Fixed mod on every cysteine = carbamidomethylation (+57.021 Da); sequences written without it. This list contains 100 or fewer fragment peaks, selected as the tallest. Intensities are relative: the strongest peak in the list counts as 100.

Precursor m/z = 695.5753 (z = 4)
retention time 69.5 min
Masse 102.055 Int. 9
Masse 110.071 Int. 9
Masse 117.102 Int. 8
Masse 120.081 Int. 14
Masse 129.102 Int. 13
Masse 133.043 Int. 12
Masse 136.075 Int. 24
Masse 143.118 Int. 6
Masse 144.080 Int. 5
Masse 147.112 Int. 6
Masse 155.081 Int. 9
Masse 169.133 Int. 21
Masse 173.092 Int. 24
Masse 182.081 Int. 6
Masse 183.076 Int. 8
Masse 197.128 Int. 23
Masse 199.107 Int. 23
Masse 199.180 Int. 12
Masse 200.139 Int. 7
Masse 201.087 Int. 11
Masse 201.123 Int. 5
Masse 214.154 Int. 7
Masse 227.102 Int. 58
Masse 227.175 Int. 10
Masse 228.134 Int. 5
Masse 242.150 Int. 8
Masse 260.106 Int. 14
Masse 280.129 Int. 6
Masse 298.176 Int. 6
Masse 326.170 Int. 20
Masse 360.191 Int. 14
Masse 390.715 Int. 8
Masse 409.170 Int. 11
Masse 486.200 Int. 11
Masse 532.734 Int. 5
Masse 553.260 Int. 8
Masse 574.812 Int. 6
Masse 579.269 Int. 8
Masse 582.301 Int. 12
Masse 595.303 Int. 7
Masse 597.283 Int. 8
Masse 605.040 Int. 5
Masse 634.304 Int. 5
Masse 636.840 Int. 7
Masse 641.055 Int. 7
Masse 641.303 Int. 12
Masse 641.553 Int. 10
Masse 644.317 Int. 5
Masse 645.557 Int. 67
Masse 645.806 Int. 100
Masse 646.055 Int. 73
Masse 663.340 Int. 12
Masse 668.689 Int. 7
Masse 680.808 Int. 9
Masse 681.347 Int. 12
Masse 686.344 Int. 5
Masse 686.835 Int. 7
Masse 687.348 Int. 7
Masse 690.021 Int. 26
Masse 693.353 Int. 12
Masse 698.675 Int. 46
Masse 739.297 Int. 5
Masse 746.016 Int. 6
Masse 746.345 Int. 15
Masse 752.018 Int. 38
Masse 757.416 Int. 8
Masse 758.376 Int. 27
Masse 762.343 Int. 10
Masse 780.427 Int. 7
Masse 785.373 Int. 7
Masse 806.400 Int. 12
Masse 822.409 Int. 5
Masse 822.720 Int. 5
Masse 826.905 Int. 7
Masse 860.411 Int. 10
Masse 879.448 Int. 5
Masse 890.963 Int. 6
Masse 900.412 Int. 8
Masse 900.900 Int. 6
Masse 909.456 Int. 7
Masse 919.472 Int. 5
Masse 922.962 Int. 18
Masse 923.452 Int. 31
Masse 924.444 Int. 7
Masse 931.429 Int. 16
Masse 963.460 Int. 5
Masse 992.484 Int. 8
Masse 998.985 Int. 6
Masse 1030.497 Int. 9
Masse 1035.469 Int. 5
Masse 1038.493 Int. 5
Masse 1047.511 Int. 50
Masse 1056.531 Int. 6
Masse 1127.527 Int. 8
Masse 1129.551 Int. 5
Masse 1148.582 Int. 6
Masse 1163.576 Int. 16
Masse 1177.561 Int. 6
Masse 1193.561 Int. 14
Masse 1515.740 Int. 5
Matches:
- EAPEVCPACLHPQAYFEVKKENY | near certain
Formula: C124H183N31O38S2
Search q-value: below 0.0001
Precursor neutral mass: 2778.272 Da
Residues whose order the peaks leave open: E1-A2, P3-V5, C9-L10, P12-Y15, K20-N22
Identified fragments:
a1	102.055
immonium H	110.071
immonium F	120.081
immonium C(cam)	133.043
immonium Y	136.075
a2	173.092
y1	182.081
b2-H2O	183.076
b2	201.087
b3-H2O	280.129
PEV internal	326.170
y6 2+	390.715
b4-H2O	409.170
PEVC internal	486.200
y4	553.260
PACLH internal	579.269
y21 4+	645.557
y21 4+ M+1	645.806
y21 4+ M+2	646.055
y5-H2O	663.340
y5	681.347
y17 3+	698.675
y18 3+	752.018
y12 2+	758.376
y6	780.427
y13 2+	826.905
y21 3+	860.411
y7	909.456
y15 2+	963.460
y16 2+	998.985
y17-H2O 2+	1038.493
y17 2+	1047.511
y8	1056.531
y18 2+	1127.527
y12	1515.740

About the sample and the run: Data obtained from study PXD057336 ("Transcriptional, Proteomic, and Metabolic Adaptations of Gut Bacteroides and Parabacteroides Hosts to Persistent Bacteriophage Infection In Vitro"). The study asks how gut Bacteroides and Parabacteroides hosts adapt to persistent phage infection (crAss-like and other phages), allowing phage and host to coexist. Four phage-host pairs were serially co-cultured with phage, or without phage as controls, for 5 days in FAB medium, with 4 biological replicates each. Cell pellets and culture supernatants were collected at mid-log phase on day 5 for proteomics. Digestion was done with trypsin. Spectra from Orbitrap Exploris 480, fragmentation method HCD.